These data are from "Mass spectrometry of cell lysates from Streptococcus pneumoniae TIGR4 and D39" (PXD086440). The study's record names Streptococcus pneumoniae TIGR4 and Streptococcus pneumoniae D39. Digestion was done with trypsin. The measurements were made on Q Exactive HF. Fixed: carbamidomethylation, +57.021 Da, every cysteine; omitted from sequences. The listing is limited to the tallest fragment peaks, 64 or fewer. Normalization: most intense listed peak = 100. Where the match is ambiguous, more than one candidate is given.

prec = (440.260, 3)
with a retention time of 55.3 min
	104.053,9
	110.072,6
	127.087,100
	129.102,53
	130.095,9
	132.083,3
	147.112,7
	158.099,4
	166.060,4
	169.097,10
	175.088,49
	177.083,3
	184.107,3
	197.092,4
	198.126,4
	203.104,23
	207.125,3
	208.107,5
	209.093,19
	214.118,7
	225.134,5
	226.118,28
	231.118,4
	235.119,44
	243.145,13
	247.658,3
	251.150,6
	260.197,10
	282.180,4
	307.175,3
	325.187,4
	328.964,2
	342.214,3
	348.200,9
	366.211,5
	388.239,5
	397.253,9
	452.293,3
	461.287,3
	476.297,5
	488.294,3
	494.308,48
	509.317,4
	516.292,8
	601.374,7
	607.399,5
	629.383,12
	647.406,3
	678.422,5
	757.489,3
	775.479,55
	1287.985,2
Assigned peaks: 104.053 immonium M, 110.072 immonium H, 129.102 y1-H2O, 147.112 y1, 175.088 a2, 247.658 y4(2+), 260.197 y2, 282.180 PAL internal, 342.214 VNK internal, 348.200 LPH internal, 388.239 y7(2+), 397.253 y3, 452.293 y8(2+), 461.287 LPHL internal, 476.297 y4-H2O, 494.308 y4, 509.317 y9(2+), 516.292 PALPH internal, 607.399 y5, 678.422 y6, 775.479 y7
Suggested sequence: AMVNKPALPHLK [0.99]
Protein match: Elongation factor Ts (tsf, Q04HW4)
Residues: 221-232
Organism: Streptococcus pneumoniae
Precursor neutral mass: 1317.758 Da